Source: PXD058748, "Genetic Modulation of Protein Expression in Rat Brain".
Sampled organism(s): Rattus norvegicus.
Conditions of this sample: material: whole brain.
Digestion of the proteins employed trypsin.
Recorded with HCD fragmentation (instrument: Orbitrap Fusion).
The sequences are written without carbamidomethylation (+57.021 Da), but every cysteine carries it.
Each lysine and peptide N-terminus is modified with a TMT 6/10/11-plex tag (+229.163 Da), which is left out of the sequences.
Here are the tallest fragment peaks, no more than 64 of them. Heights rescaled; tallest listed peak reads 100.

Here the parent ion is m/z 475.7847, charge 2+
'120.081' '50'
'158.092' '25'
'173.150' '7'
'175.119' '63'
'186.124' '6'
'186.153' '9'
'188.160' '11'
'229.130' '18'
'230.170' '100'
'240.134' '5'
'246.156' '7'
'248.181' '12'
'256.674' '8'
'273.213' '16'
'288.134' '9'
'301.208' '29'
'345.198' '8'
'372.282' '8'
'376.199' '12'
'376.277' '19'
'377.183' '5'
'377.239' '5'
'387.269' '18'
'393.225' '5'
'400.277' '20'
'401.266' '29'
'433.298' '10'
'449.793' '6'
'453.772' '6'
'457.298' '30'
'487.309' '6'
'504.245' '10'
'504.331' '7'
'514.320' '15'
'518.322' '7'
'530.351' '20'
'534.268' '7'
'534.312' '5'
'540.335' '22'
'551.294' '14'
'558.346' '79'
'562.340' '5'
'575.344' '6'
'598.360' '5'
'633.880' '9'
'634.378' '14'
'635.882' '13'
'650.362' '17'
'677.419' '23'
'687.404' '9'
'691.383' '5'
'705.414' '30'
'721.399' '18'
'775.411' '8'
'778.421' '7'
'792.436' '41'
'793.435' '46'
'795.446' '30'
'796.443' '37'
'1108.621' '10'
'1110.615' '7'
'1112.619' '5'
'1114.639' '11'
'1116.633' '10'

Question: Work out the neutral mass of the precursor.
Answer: Evaluating 2 × (m/z − 1.00728) gives 949.555 Da.

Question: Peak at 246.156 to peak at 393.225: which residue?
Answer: Measured gap 147.069 versus residue mass 147.068: a match to phenylalanine (F).

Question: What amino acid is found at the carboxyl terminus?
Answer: It is arginine (R).

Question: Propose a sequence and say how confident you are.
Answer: AVGTFAR
Match probability: 99%

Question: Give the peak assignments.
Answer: imm(F) (120.081); y1-NH3 (158.092); y1 (175.119); y2-NH3 (229.130); intact tag (230.170); y2 (246.156); a1 (273.213); b1 (301.208); a2 (372.282); y3-NH3 (376.199); int GTFA (377.183); y3 (393.225); b2 (400.277); b3 (457.298); a4 (530.351); y5-NH3 (534.268); b4-H2O (540.335); y5 (551.294); b4 (558.346); y6 (650.362); a5 (677.419); b5-H2O (687.404); b5 (705.414)

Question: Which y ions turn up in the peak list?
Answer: y1, y2, y3, y5 and y6.

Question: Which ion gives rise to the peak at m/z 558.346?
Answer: m/z 558.346 is labelled b4, which refers to the first 4 residues (AVGT), charge 1+.

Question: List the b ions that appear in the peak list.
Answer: b1, b2, b3, b4 and b5.